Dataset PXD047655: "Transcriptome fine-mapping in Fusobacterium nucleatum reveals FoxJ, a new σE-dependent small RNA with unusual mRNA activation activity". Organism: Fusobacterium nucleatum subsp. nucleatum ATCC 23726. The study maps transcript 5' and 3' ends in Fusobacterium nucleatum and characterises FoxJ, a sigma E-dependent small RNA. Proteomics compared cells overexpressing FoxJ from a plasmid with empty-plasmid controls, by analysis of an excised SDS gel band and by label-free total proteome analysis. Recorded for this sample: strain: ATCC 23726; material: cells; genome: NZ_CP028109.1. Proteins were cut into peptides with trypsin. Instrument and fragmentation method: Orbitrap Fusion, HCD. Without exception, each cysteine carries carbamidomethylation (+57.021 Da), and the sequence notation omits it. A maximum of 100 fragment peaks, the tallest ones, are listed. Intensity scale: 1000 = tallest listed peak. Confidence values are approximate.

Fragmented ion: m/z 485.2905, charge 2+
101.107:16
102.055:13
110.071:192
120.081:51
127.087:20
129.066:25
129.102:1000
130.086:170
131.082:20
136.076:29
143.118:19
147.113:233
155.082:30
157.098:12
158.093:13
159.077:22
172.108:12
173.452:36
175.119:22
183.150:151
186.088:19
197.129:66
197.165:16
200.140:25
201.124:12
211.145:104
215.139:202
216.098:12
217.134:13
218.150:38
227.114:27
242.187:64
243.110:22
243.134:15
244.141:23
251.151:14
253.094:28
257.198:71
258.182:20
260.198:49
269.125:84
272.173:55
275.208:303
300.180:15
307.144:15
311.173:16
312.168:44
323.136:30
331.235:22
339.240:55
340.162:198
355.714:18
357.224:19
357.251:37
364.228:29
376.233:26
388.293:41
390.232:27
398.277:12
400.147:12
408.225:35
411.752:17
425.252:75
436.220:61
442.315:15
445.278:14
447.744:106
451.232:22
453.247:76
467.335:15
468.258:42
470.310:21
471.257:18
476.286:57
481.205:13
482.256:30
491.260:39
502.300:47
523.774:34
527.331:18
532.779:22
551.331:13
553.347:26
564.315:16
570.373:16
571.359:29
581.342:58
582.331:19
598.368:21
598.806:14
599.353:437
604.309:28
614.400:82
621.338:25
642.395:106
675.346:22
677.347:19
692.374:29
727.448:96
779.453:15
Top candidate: EINPQIKK - 0.60
Peak assignments: y1 147.113, y2 275.208, y3 388.293, y6 727.448, y6^2 364.228, b2 243.134, y1-H2O 129.102, y1-NH3 130.086, y2-H2O 257.198, y2-NH3 258.182, y6-NH3^2 355.714, b4-H2O 436.220, a1 102.055, a2 215.139, precursor-H2O^2 476.286, internal NPQ 340.162, internal INPQ 453.247, K immonium 101.107